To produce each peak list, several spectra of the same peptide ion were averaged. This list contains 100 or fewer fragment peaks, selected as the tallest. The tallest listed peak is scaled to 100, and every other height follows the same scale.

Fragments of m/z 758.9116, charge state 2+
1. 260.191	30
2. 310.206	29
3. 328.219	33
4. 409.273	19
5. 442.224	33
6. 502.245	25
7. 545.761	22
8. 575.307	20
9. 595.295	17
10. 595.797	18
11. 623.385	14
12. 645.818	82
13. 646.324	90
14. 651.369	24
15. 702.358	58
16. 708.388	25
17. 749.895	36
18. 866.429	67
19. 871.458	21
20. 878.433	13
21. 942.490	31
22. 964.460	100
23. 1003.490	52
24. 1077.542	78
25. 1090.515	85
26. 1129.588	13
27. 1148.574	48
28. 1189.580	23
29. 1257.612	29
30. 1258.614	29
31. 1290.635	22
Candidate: LLTVSHGYAWELK
Confidence: almost certain
Other possibilities: nothing close
Modified residues: none | Intensity explained: 76% | Bonds covered: 10 of 12 | Stretches of unproven order: W10-E11, L12-K13
Assigned peaks:
* 646.324 = y11²⁺+i
* 1090.515 = y9
* 645.818 = y11²⁺
* 866.429 = y7
* 702.358 = y12²⁺
* 1003.490 = y8
* 749.895 = parent-H2O²⁺
* 328.219 = b3
* 942.490 = b9
* 260.191 = y2
* 1258.614 = b11+i
* 1257.612 = b11
* 310.206 = b3-H2O
* 708.388 = b7
* 502.245 = y8²⁺
* 651.369 = b6
* 1189.580 = y10
* 545.761 = y9²⁺
* 1290.635 = y11
* 871.458 = b8
* 575.307 = y4
* 409.273 = b4-H2O
* 595.797 = y10²⁺+i
* 595.295 = y10²⁺
* 623.385 = a6

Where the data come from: The sample originates from Zea mays. The experiment used CID for fragmentation.